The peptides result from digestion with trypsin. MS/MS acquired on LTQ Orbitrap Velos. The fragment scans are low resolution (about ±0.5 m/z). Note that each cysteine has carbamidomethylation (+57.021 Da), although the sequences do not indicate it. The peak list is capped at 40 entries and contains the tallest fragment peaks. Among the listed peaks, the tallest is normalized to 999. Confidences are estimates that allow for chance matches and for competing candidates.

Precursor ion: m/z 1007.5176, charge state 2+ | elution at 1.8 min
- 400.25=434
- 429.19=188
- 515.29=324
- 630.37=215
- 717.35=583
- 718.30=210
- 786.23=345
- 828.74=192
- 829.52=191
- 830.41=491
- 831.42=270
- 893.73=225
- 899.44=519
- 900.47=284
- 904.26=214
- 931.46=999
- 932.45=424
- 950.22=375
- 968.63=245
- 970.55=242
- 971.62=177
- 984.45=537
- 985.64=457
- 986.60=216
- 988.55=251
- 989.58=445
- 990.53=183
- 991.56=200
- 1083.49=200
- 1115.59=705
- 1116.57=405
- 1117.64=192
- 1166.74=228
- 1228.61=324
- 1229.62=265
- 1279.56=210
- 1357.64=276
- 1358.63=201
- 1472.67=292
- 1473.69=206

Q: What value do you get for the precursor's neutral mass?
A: 2013.021 Da = 2 × (m/z − 1.00728).

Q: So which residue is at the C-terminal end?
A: Arginine (R)

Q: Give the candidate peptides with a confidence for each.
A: DIEALDELLATLSDDKPR (99%)

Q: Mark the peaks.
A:
400.25 y3
515.29 y4
630.37 y5
717.35 y6
830.41 y7
931.46 y8
1115.59 y10
1228.61 y11
1357.64 y12
1472.67 y13
893.73 y16^2+
950.22 y17^2+
429.19 b4
786.23 b7
899.44 b8
1083.49 b10
1279.56 b12-H2O
718.30 y6 13C
831.42 y7 13C
900.47 b8 13C
932.45 y8 13C
1116.57 y10 13C
1229.62 y11 13C
1358.63 y12 13C
1473.69 y13 13C